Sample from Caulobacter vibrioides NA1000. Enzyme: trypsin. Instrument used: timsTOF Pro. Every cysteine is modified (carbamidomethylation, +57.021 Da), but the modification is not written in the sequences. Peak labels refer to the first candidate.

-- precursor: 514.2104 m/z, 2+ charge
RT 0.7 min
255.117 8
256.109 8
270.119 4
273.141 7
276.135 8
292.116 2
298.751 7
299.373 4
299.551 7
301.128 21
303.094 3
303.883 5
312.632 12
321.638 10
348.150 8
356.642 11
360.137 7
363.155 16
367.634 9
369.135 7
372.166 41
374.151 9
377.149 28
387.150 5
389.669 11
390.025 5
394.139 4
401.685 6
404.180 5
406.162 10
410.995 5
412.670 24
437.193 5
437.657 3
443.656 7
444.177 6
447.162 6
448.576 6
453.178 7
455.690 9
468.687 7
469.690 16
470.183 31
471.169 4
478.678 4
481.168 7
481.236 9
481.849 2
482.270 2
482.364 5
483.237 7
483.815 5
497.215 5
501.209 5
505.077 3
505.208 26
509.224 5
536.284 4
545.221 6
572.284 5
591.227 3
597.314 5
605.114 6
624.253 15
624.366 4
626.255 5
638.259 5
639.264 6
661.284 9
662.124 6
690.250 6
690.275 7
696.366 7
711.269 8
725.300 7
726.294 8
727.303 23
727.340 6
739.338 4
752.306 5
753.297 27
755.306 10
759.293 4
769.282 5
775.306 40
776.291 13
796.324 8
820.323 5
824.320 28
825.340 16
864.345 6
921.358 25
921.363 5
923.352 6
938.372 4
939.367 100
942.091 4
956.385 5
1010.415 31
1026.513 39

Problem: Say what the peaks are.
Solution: 404.180 is y(4) | 727.303 is y(7) +AHD | 864.345 is y(8) +H | 301.128 is b(2) +YH | 372.166 is b(3) +A | 509.224 is b(4) +H | 255.117 is b(4)++ | 624.253 is b(5) +D | 312.632 is b(5)++ | 753.297 is b(6) +E | 377.149 is b(6)++ | 824.320 is b(7) +A | 412.670 is b(7)++ | 938.372 is b(8) +N | 469.690 is b(8)++ | 387.150 is y(4)-NH3 | 638.259 is y(6)-H2O | 921.358 is b(8)-NH3 | 725.300 is a(6) | 505.208 is prec-H2O++

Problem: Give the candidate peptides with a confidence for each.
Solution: YHAHDEANA - very likely

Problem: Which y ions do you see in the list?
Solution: y4, y7 and y8.

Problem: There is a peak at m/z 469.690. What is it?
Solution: m/z 469.690 is due to b(8)++, that is, the first 8 residues (YHAHDEAN), charge 2+.

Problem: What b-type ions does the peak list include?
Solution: b2, b3, b4, b5, b6, b7 and b8.